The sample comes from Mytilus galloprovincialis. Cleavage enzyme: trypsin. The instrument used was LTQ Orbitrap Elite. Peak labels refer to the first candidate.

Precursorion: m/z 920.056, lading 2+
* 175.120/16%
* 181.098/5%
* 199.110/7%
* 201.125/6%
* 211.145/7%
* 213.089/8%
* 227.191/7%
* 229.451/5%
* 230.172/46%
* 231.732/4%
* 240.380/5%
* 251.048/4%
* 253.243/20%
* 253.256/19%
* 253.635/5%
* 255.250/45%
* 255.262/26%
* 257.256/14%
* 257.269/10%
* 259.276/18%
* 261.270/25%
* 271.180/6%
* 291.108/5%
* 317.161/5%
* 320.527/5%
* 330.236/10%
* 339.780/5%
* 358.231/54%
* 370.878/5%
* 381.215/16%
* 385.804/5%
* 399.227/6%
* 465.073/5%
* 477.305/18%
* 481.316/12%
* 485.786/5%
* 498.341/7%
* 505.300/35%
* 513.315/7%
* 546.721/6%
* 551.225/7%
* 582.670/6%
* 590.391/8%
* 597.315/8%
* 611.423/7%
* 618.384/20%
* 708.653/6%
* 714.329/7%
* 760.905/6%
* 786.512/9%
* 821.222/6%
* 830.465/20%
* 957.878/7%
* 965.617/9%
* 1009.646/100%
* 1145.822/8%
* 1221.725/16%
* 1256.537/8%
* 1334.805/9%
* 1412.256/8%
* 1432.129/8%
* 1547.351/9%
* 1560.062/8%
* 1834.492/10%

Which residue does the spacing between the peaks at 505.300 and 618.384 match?
The gap amounts to 113.084; the matching residue is leucine or isoleucine (L/I) at residue mass 113.084.

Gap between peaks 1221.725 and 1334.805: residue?
The peaks are 113.080 apart, matching leucine or isoleucine (L/I) with residue mass 113.084.

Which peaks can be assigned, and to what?
y1 175.120
y4 498.341
y5 611.423
y9 1009.646
y11 1221.725
y12 1334.805
b1 358.231
b2 505.300
b3 618.384
b5 830.465
y2-17 271.180
y4-17 481.316
a1 330.236
a2 477.305
a3 590.391
PT-18 internal 181.098
PT internal 199.110
IS internal 201.125
LP internal 211.145
PD internal 213.089
PTIS internal 399.227
cleaved tag 230.172

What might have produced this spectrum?
  [TMT6plex]-QFLPDPTISLPLIR (prob. 0.99)

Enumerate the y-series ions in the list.
y1, y4, y5, y9, y11 and y12.

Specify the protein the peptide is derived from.
N-acylethanolamine-hydrolyzing acid amidase (MGAL_10B033803, A0A8B6E2F1), residues 65 to 78.

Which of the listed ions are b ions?
b1, b2, b3 and b5.